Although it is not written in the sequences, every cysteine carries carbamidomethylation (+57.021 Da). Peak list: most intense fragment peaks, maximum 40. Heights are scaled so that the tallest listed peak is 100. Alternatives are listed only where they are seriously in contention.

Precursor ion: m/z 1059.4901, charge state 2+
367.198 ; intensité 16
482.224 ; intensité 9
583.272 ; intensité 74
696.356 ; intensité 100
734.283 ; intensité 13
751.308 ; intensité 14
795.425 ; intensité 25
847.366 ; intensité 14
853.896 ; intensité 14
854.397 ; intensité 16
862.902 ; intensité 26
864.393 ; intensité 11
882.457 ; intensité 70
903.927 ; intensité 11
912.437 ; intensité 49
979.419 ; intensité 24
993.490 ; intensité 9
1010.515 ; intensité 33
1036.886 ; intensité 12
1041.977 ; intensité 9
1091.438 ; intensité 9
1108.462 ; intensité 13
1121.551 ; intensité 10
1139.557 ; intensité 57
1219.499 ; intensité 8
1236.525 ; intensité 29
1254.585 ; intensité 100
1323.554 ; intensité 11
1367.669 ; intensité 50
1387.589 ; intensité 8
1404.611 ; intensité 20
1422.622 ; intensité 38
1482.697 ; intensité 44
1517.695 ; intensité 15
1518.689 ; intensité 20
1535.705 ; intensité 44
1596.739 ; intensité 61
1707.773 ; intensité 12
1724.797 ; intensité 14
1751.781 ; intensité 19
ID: YMVQNDLDEQSVITDGYK (0.99)
Monoisotopic mass: 2116.9623 Da | Matched intensity: 97% | Backbone bonds with an ion: 14 of 17 | Neutral mass: 2116.966 Da | Peptide ends: one end was not made by the enzyme | Residues the ladder does not order: Y1-M2, G16-K18
Assignments: y3 at 367.198 | y4 at 482.224 | y5 at 583.272 | y6 at 696.356 | b6-NH3 at 734.283 | b6 at 751.308 | y7 at 795.425 | b7-NH3 at 847.366 | y15-H2O^2+ at 853.896 | y15-NH3^2+ at 854.397 | y15^2+ at 862.902 | b7 at 864.393 | y8 at 882.457 | y16-NH3^2+ at 903.927 | y16^2+ at 912.437 | b8 at 979.419 | y9-NH3 at 993.490 | y9 at 1010.515 | b9-NH3 at 1091.438 | b9 at 1108.462 | y10-H2O at 1121.551 | y10 at 1139.557 | b10-NH3 at 1219.499 | b10 at 1236.525 | y11 at 1254.585 | b11 at 1323.554 | y12 at 1367.669 | b12-H2O at 1404.611 | b12 at 1422.622 | y13 at 1482.697 | b13-H2O at 1517.695 | b13-NH3 at 1518.689 | b13 at 1535.705 | y14 at 1596.739 | y15-NH3 at 1707.773 | y15 at 1724.797 | b15 at 1751.781

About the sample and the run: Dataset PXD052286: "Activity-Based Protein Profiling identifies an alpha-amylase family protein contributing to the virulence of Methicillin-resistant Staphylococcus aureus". This sample is of Staphylococcus aureus origin. Activity-based protein profiling was used to find active retaining glycosidases in methicillin-resistant Staphylococcus aureus as possible drug targets. Live USA300 JE2 cells were labelled with a cocktail of three biotinylated glycosidase probes or with DMSO vehicle, in three biological replicates, and the probe-bound proteins were enriched on streptavidin and identified by LC-MS/MS. Candidate enzymes were then tested by CRISPRi silencing for growth, biofilm formation and virulence. Experimental condition: strain: USA300 JE2; material: cells; medium: tryptic soy agar with 100 mM MgCl2; time: 24 h growth; extract: streptavidin enrichment of probe-labelled proteins. The peptides result from digestion with trypsin. Spectra were recorded on LTQ Orbitrap using CID fragmentation.